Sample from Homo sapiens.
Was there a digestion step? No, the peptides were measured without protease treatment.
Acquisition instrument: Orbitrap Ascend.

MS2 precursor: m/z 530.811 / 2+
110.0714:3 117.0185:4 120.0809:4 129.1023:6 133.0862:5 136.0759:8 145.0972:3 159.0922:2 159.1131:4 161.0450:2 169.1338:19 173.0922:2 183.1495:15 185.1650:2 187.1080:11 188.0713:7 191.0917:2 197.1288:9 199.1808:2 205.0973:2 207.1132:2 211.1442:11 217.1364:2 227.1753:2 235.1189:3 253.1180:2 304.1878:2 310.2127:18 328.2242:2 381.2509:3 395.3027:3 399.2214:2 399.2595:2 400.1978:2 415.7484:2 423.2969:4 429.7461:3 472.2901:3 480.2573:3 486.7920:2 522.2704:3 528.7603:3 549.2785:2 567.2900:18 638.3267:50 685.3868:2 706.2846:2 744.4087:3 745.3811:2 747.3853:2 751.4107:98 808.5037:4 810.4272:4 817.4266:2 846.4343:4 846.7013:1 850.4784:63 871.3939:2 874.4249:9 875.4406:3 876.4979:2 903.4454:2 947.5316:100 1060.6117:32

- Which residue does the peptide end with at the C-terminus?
  Alanine (A)

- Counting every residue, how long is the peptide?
  10 residues in total.

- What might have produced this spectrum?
  LPVLASRAYA
Chance of being right: 99%

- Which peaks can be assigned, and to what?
  imm Y: 136.0759
int(PV-CO): 169.1338
a2: 183.1495
int(PV): 197.1288
b2: 211.1442
y2: 253.1180
b3: 310.2127
int(PVLA): 381.2509
a4: 395.3027
b4: 423.2969
y4: 480.2573
y5-H2O: 549.2785
y5: 567.2900
y6: 638.3267
y7: 751.4107
b8: 808.5037
y8: 850.4784
y9: 947.5316
prec: 1060.6117

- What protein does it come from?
  Tryptase beta-2 (TPSB2, P20231), residues 9 to 18; number of other genes with the same peptide: 1.

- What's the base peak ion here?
  The peak at m/z 947.5316 belongs to y9, i.e. the last 9 residues (PVLASRAYA), charge 1+.

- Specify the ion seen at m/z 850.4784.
  m/z 850.4784, ion y8, the last 8 residues (VLASRAYA), charge 1+.